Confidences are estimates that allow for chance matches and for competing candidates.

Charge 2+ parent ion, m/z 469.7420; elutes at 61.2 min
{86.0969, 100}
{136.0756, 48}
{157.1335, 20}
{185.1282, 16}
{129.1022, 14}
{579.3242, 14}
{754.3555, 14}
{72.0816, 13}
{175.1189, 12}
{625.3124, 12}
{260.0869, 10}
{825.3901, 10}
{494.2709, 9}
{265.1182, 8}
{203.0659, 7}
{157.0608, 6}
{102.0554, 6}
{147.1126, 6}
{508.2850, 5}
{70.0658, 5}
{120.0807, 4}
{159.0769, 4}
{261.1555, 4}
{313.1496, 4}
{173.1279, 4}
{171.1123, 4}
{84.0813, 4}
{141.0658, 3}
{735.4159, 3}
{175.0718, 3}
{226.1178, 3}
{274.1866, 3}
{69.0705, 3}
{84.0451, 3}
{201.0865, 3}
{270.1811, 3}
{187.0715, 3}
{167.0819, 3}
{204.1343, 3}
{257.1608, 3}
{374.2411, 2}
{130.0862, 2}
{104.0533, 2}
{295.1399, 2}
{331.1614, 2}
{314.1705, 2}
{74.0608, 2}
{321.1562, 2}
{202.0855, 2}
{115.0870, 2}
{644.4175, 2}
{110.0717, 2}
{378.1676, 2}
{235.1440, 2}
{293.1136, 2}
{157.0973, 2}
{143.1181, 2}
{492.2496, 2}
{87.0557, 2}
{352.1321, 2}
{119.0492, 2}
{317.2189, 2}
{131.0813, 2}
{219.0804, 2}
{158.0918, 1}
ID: IAEMGYVR [very high]
Elemental formula: C41H67N11O12S
Mass error: +0.3 ppm
Share of listed intensity explained: 62%
Bond coverage: 6 of 7
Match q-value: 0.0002
Observed mass: 937.469 Da
Residues whose order the peaks leave open: G5-Y6
Peaks accounted for:
m/z 86.10: imm. L/I
m/z 136.08: imm. Y
m/z 157.13: a2
m/z 185.13: b2
m/z 754.36: y6
m/z 72.08: imm. V
m/z 175.12: y1
m/z 625.31: y5
m/z 825.39: y7
m/z 494.27: y4
m/z 102.06: imm. E
m/z 274.19: y2
m/z 84.05: imm. E-H2O
m/z 201.09: internal AE
m/z 257.16: y2-NH3
m/z 104.05: imm. M
m/z 314.17: b3
m/z 352.13: internal MGY
m/z 158.09: y1-NH3

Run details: Sample from Glycine max. Recorded for this sample: material: leaf; setting: growth chamber, vermiculite; time: 28 days after planting. The peptides come from proteins digested with trypsin. Measured on Q Exactive HF.